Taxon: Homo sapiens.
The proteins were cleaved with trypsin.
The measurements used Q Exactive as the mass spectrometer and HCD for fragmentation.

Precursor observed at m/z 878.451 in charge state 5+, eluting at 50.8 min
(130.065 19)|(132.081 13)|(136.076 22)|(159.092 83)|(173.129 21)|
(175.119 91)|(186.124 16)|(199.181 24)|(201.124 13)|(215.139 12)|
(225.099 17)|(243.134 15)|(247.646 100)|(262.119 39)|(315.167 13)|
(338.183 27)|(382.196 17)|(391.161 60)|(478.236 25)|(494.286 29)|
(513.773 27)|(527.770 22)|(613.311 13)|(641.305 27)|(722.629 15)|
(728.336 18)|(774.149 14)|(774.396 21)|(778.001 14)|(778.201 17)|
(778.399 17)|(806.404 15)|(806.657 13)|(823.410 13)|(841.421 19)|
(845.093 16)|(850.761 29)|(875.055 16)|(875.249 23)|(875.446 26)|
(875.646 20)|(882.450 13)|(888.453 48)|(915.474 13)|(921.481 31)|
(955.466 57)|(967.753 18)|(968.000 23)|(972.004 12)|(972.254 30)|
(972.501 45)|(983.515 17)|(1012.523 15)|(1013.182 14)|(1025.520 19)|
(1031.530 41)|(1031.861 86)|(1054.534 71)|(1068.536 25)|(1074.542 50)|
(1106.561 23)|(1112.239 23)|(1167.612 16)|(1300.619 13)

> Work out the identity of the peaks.
175.119 (y1+) | 494.286 (y3+) | 247.646 (y3++) | 382.196 (y6++) | 972.501 (y15++) | 850.761 (y20+++) | 888.453 (y21+++) | 921.481 (y22+++) | 983.515 (y23+++) | 1012.523 (y24+++) | 1031.530 (y25+++) | 1074.542 (y26+++) | 1112.239 (y27+++) | 262.119 (b2+) | 391.161 (b3+) | 641.305 (b5+) | 728.336 (b6+) | 841.421 (b7+) | 955.466 (b8+) | 478.236 (b8++) | 1054.534 (b9+) | 527.770 (b9++) | 1167.612 (b10+) | 823.410 (b7-H2O+) | 613.311 (a5+) | 173.129 (int. SL-CO) | 201.124 (int. SL) | 215.139 (int. EI-CO) | 225.099 (int. HS) | 243.134 (int. EI) | 315.167 (int. SLN) | 338.183 (int. IHS) | 136.076 (Y immonium) | 159.092 (W immonium) | 1031.861 (y25+++ isotope)

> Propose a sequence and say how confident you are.
FNEIHSLNVLEGSWVLYELSNYRGRQYLLMPGDYRR (confidence 0.99)